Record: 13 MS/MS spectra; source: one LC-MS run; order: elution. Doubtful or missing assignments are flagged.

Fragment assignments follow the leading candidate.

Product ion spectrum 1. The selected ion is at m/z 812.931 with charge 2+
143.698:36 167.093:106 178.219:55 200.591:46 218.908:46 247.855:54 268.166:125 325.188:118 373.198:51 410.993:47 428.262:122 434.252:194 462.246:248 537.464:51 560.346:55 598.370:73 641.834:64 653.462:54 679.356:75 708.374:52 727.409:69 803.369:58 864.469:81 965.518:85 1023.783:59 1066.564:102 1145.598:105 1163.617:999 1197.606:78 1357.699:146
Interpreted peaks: y4 at 428.262; y6 +GL at 598.370; y7 +E at 727.409; y8 +H at 864.469; y9 +T at 965.518; y10 +T at 1066.564; y11 +P at 1163.617; y13 +GH at 1357.699; y13^2 at 679.356; b2 +[Delta:H(2)C(2)]-LQ at 268.166; b3 +G at 325.188; b4 +H at 462.246; b11 at 1197.606; y11-H2O at 1145.598; y12-H2O^2 at 641.834; a4 at 434.252
Proposed sequence: [Delta:H(2)C(2)]-LQGHPTTHEGLPGVR, strong
Modifications: an acetaldehyde adduct on the N-terminus
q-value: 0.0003
Species: Flavobacterium johnsoniae

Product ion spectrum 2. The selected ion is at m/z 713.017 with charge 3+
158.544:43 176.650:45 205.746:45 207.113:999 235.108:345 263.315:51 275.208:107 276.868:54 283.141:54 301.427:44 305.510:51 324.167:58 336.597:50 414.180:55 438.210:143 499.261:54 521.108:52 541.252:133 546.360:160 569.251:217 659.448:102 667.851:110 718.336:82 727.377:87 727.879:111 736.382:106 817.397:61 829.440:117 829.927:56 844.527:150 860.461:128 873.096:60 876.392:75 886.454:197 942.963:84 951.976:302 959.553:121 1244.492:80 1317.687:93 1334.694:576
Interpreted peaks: y2 +KK at 275.208; y5 +ASL at 546.360; y6 +I at 659.448; y8 +NA at 844.527; y9 +N[Deamidated] at 959.553; y12 +PDY at 1334.694; y12^2 at 667.851; y13^2 +H at 736.382; y15^2 +SV at 829.440; y16^2 +N at 886.454; y17^2 +M at 951.976; b2 +AY at 235.108; y13-H2O^2 at 727.377; y17-H2O^2 at 942.963; a2 at 207.113; internal-SVH at 324.167; internal-NSVH at 438.210; y13-H2O^2 isotope at 727.879
Proposed sequence: AYMNSVHPDYN[Deamidated]NAIASLKK, very strong
Modifications: deamidation on N11
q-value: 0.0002
Species: Flavobacterium johnsoniae

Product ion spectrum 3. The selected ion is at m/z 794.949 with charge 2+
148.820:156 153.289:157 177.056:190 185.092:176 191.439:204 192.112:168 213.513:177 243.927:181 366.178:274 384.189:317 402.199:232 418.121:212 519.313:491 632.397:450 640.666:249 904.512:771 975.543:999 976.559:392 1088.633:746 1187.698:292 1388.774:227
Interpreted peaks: y5 at 519.313; y6 +I at 632.397; y9 +GSQ at 904.512; y10 +A at 975.543; y11 +L at 1088.633; y12 +V at 1187.698; b5 at 402.199; b5-H2O at 384.189
Proposed sequence: GATTAVLAGSQIGTLTK, strong
Modifications: none
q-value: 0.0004
Species: Flavobacterium johnsoniae
Specificity: one end was not made by the enzyme

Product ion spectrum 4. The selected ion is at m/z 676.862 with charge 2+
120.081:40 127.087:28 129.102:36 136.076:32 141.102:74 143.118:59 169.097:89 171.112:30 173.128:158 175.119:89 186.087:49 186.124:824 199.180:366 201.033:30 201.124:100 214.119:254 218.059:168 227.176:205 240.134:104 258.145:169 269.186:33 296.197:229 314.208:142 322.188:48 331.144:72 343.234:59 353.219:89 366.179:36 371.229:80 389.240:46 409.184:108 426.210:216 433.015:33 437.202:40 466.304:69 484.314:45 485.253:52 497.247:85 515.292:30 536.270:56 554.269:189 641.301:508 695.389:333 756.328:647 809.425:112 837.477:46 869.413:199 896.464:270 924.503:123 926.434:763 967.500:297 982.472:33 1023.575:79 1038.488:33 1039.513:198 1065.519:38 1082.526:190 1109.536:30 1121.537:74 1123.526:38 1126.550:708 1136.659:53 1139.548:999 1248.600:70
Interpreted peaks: y1 +R at 175.119; y4 +PD[Dehydrated]G at 426.210; y5 +A at 497.247; y6 +G at 554.269; y7 +S at 641.301; y8 +D at 756.328; y9 +I at 869.413; y10 +G at 926.434; y11 +L at 1039.513; y12 +S at 1126.550; b2 +LI at 227.176; b3 +S at 314.208; b5 +LG at 484.314; y4-NH3 at 409.184; b3-H2O at 296.197; b5-H2O at 466.304; a2 at 199.180; internal-AP-CO at 141.102; internal-LG-CO at 143.118; internal-AP at 169.097; internal-LG at 171.112; internal-IS-CO at 173.128; internal-IS at 201.124; internal-SLG-H2O at 240.134; internal-SLG at 258.145; internal-ISLG at 371.229
Proposed sequence: LISLGIDSGAPD[Dehydrated]GR, strong
Modifications: dehydration on D12
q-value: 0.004
Species: Flavobacterium johnsoniae

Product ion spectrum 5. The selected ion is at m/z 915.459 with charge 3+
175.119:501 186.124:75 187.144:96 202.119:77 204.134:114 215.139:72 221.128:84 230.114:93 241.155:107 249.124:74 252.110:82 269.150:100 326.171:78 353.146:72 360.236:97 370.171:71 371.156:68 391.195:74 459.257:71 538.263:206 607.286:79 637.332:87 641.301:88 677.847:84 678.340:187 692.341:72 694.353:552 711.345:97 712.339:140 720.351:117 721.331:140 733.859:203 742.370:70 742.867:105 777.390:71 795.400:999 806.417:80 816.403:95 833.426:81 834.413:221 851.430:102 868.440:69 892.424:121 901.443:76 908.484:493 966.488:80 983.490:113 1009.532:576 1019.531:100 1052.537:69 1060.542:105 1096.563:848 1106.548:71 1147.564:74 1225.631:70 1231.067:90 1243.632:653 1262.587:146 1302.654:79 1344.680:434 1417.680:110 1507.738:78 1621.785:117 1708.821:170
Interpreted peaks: y1 +R at 175.119; y3 +TD at 391.195; y4 +F at 538.263; y5 +V at 637.332; y6 +G at 694.353; y7 +T at 795.400; y8 +L at 908.484; y9 +T at 1009.532; y10 +S at 1096.563; y11 +F at 1243.632; y12 +T at 1344.680; y13 +Y at 1507.738; y15 +GG at 1621.785; y16 +S at 1708.821; b2 +QT at 230.114; b8 at 851.430; y7-H2O at 777.390; y11-H2O at 1225.631; b4-H2O at 370.171; b4-NH3 at 371.156; b6-NH3 at 607.286; b7-NH3 at 721.331; b8-H2O at 833.426; b8-NH3 at 834.413; b9-NH3 at 1019.531; b13-NH3^2 at 692.341; b14-H2O^2 at 742.370; b14-NH3^2 at 742.867; b18-H2O^2 at 966.488; a2 at 202.119; internal-TL-CO at 187.144; internal-TL at 215.139; internal-TF-CO at 221.128; internal-TF at 249.124; internal-HN at 252.110
Proposed sequence: QTGTVHNLK[Carbamidomethyl]SGGYTFSTLTGVFTDR, moderate

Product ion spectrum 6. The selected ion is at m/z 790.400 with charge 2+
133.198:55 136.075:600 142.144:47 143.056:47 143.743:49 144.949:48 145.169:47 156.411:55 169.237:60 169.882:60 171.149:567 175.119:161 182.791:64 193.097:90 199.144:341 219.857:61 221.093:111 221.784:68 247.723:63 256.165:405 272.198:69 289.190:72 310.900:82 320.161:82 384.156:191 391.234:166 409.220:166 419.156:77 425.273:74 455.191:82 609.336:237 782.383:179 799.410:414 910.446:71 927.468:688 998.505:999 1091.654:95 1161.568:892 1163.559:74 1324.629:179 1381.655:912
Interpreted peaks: y1 +R at 175.119; y3 +YA at 409.220; y5 +SI at 609.336; y6 +W[Trp->Kynurenin] at 799.410; y7 +Q at 927.468; y8 +A at 998.505; y9 +Y at 1161.568; y10 +Y at 1324.629; y11 +G at 1381.655; b2 +VV at 199.144; b3 +G at 256.165; y6-NH3 at 782.383; y7-NH3 at 910.446; a2 at 171.149; internal-GY-CO at 193.097; internal-GY at 221.093; internal-VGY at 320.161; internal-GYY at 384.156; internal-GYYA at 455.191; Imm-Y at 136.075
Proposed sequence: VVGYYAQW[Trp->Kynurenin]SIYAR, strong
Modifications: oxidation to kynurenine on W8
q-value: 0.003
Species: Flavobacterium johnsoniae

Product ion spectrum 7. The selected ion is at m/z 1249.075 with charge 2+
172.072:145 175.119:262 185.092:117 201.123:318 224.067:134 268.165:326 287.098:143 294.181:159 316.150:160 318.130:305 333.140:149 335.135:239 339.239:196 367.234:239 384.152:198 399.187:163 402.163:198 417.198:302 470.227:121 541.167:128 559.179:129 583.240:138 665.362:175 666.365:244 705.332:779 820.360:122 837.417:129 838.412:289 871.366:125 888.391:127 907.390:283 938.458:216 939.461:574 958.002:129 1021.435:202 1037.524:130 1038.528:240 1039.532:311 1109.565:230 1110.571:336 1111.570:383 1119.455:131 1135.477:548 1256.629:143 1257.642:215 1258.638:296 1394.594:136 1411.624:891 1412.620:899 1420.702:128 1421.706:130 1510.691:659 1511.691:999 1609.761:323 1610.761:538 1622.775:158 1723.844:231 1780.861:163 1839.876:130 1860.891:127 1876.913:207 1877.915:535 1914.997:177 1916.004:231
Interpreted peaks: no assignments
Proposed sequence: unidentified

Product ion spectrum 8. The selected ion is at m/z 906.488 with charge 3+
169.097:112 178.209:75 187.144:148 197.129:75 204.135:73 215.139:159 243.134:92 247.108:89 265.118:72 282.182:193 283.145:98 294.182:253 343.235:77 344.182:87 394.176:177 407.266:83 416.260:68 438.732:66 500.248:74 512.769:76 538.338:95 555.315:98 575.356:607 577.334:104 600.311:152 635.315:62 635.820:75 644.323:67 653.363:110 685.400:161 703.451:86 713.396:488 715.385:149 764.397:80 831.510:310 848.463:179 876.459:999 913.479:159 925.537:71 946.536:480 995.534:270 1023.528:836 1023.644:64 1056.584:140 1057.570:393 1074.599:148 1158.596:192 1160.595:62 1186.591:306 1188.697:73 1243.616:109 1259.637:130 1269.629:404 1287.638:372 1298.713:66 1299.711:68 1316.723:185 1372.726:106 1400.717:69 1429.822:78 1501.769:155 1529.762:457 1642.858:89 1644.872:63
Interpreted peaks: y2 +FK at 294.182; y3 +I at 407.266; y3^2 at 204.135; y5 +PA at 575.356; y6 +K at 703.451; y8 +GA at 831.510; y8^2 at 416.260; y9 +N[Deamidated] at 946.536; y10 +Q at 1074.599; y12 +EI at 1316.723; b6 at 600.311; b7 +I at 713.396; b8 +Y at 876.459; b8^2 at 438.732; b9 +F at 1023.528; b10 +Y at 1186.591; b11 +T at 1287.638; b11^2 at 644.323; b12 +I at 1400.717; b13 +E at 1529.762; b14 +I at 1642.858; y10-NH3 at 1057.570; y12-H2O at 1298.713; b11-H2O at 1269.629; b11-H2O^2 at 635.315; a7 at 685.400; a8 at 848.463; a9 at 995.534; a10 at 1158.596; a11 at 1259.637; a12 at 1372.726; a13 at 1501.769; internal-PA at 169.097; internal-TI-CO at 187.144; internal-TI-H2O at 197.129; internal-TI at 215.139; internal-IE at 243.134; internal-YT-H2O at 247.108; internal-YT at 265.118; internal-PAI at 282.182; internal-TIE at 344.182; b11-H2O^2 isotope at 635.820; y12-H2O isotope at 1299.711
Proposed sequence: RDLASGIYFYTIEIQN[Deamidated]GAKPAIFK at M+1, strong
Modifications: deamidation on N16
Species: Flavobacterium johnsoniae

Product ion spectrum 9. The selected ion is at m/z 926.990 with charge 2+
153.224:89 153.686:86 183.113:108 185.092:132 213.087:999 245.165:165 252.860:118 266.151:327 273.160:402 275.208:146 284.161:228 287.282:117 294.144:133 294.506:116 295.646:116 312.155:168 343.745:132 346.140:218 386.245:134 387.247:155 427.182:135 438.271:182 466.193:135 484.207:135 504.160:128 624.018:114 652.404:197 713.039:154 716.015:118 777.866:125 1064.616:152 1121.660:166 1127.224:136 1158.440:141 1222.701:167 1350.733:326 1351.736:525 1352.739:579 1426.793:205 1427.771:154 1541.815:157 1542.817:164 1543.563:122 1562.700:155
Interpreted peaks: y2 +KK at 275.208; y3 +Y at 438.271; y5 +TL at 652.404; y9 at 1121.660; y10 +T at 1222.701; y12 +GF at 1426.793; y13 +D at 1541.815; b2 +[Delta:H(2)C(2)]-EG at 213.087; b3 +V at 312.155; b4 +D at 427.182; b5 +G at 484.207; y11-NH3 at 1352.739; b3-H2O at 294.144; b5-H2O at 466.193; a2 at 185.092; a3 at 284.161; y13 isotope at 1542.817
Proposed sequence: [Delta:H(2)C(2)]-EGVDGFTNEIITLYKK, strong
Modifications: an acetaldehyde adduct on the N-terminus
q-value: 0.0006
Species: Flavobacterium johnsoniae

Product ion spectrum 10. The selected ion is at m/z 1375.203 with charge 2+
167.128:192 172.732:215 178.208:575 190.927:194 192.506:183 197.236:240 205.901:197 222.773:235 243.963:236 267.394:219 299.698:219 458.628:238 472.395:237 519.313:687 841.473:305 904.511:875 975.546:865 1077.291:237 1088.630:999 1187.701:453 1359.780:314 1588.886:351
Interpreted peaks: y5 at 519.313; y9 at 904.511; y10 +A at 975.546; y11 +L at 1088.630; y12 +V at 1187.701; y14 +TA at 1359.780; y17 +GAT at 1588.886
Proposed sequence: IDNTNFNNIDGATTAVLAGSQIGTLTK, strong
Modifications: none
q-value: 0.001
Species: Flavobacterium johnsoniae
Specificity: one end was not made by the enzyme

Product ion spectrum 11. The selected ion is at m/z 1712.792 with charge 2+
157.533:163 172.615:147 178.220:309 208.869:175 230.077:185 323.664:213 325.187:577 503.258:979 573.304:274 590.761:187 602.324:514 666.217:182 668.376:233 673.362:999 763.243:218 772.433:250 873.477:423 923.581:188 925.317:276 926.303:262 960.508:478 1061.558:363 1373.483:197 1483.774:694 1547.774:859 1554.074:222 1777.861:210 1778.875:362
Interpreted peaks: y4 at 503.258; y5 +V at 602.324; y6 +A at 673.362; y7 +V at 772.433; y8 +T at 873.477; y9 +S at 960.508; y10 +T at 1061.558; y14 at 1547.774; y16 +TE at 1777.861; b2 +DN at 230.077; y14-CH4SO at 1483.774; internal-PLN at 325.187; internal-PLNFT at 573.304; y16 isotope at 1778.875
Proposed sequence: DNYGC[Carbamidomethyl]TSYPLNFTITEPEM[Oxidation]LTSTVAVNNQK at M+1, strong
Modifications: carbamidomethylation on C5 and oxidation on M19
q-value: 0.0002
Species: Flavobacterium johnsoniae

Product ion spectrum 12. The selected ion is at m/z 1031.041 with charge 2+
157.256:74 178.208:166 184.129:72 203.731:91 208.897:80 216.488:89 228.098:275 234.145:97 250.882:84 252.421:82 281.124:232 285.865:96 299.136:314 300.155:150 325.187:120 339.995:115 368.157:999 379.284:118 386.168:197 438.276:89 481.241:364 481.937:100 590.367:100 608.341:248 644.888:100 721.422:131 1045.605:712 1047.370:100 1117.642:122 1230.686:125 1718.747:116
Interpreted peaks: y2 +SK at 234.145; y5 +NFI at 608.341; y6 +I at 721.422; y10 at 1045.605; y12 +NA at 1230.686; b3 +[Delta:H(2)C(2)]-GGS at 228.098; b4 +A at 299.136; b5 +S at 386.168; b4-H2O at 281.124; b5-H2O at 368.157; b6-H2O at 481.241; internal-PGGI at 325.187
Proposed sequence: [Delta:H(2)C(2)]-GGSASIFANNAPGGIINFISK, weak

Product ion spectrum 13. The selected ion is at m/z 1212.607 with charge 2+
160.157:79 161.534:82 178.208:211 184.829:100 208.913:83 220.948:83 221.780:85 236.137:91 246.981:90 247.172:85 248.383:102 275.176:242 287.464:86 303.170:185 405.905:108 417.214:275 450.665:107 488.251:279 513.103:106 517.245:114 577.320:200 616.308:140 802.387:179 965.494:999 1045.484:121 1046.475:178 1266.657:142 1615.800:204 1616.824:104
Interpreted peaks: y5 at 577.320; y9 at 965.494; y12 +STI at 1266.657; b2 +[Delta:H(2)C(2)]-YL at 303.170; b3 +N at 417.214; b4 +A at 488.251; b5 +Q at 616.308; b6 +W at 802.387; b8 +NE at 1045.484; a2 at 275.176
Proposed sequence: [Delta:H(2)C(2)]-YLNAQWNEISTIPSGFSELTK, weak

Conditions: Source organism: Flavobacterium johnsoniae UW101. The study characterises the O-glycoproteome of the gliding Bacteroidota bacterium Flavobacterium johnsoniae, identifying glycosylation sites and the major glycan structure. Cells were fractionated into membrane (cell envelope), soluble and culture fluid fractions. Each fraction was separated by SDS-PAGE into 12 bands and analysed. The sample: strain: UW101; extract: SDS-PAGE gel bands, trypsin digest. Enzyme: trypsin. The instrument was Orbitrap Fusion Lumos.